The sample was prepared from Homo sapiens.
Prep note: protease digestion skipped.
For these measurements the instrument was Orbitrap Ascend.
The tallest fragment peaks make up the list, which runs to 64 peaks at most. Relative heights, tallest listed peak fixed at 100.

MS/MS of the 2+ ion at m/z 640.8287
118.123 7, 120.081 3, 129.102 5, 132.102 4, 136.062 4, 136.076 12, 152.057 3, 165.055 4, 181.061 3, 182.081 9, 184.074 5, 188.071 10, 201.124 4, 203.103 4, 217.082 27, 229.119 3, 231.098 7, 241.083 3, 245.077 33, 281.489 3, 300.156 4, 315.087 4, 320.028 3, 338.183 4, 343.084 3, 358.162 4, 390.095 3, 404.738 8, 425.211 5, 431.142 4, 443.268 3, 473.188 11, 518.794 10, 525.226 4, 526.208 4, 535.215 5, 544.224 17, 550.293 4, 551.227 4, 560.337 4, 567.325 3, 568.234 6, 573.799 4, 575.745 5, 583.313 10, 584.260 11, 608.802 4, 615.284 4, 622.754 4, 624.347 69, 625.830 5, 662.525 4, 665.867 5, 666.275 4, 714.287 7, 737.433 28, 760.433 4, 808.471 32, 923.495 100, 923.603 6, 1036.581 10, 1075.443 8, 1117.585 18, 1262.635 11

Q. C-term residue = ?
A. It is tyrosine (Y).

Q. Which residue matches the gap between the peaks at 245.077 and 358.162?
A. A gap of 113.085 fits leucine or isoleucine (L/I), residue mass 113.084.

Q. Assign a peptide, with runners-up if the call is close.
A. DEIDAIGTKRY
Chance of being right: 99%

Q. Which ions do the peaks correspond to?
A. immonium Y (136.076); y1 (182.081); int. ID-CO (201.124); a2 (217.082); int. ID (229.119); b2 (245.077); int. IDA (300.156); y2 (338.183); b3 (358.162); y7^2+ (404.738); b4 (473.188); y9^2+ (518.794); b5 (544.224); b10^2+ (550.293); y4 (567.325); y10^2+ (583.313); y5 (624.347); y6 (737.433); y7 (808.471); y8 (923.495); y9 (1036.581)

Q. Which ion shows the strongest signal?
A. Peak m/z 923.495 -> y8: the last 8 residues (DAIGTKRY), charge 1+.

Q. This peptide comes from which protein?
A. 26S proteasome regulatory subunit 4 (PSMC1, P62191), residues 285 to 295.